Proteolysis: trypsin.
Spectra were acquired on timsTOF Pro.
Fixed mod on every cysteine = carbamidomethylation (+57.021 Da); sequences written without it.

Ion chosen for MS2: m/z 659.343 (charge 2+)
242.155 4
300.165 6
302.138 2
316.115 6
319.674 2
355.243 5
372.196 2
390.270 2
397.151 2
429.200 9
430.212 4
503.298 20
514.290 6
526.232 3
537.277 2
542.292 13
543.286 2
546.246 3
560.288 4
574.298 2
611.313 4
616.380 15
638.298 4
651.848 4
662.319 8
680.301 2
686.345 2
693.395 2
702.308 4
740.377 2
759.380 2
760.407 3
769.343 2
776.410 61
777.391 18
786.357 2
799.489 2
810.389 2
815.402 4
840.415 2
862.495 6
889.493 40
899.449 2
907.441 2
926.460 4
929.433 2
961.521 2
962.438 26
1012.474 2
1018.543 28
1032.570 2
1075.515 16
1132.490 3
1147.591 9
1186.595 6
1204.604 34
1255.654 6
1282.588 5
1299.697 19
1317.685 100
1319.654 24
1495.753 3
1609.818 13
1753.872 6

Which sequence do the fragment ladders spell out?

The precursor appears at m/z 659.343 with charge 2+; its neutral mass is 1316.671 Da.

From the C-terminus, the y series, with water plus one proton (19.018) as its origin:
y(n) 503.298: +484.280 = residues left unassigned
y(n) 616.380: +113.082 = L/I
y(n) 776.410: +160.030 = C(+57.02)
y(n) 889.493: +113.083 = L/I
y(n) 1018.543: +129.050 = E
y(n) 1147.591: +129.048 = E
y(n) 1204.604: +57.013 = G
MH+ minus the last y ion: 113.07 = L/I

b ions: N-terminus first, starting mass one proton (1.007):
b(n) 429.200: +428.193 = residues left unassigned
b(n) 542.292: +113.092 = L/I
b(n) 702.308: +160.016 = C(+57.02)
b(n) 815.402: +113.094 = L/I
b(n) 929.433: +114.031 = N
Step from the last b ion to MH+ less water: 370.24 = residues left unassigned

So far the sequence reads LGEELCLN[gap 370.24], with masses in place of the unread parts. Read L as L or I.

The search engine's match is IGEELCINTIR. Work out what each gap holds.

370.24 Da is TIR, whose residues add up to 370.233.
Calculated mass 1316.676 Da; observed 1316.671 Da.

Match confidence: near certain, 99%
Fragment annotation:
316.12,internal-GEE
429.20,b4
503.30,y4
514.29,a5
542.29,b5
574.30,y9^2
616.38,y5
702.31,b6
759.38,y6-NH3
776.41,y6
815.40,b7
889.49,y7
929.43,b8
1012.47,b9-H2O
1018.54,y8
1147.59,y9
1186.60,y10-H2O
1204.60,y10
1317.69,p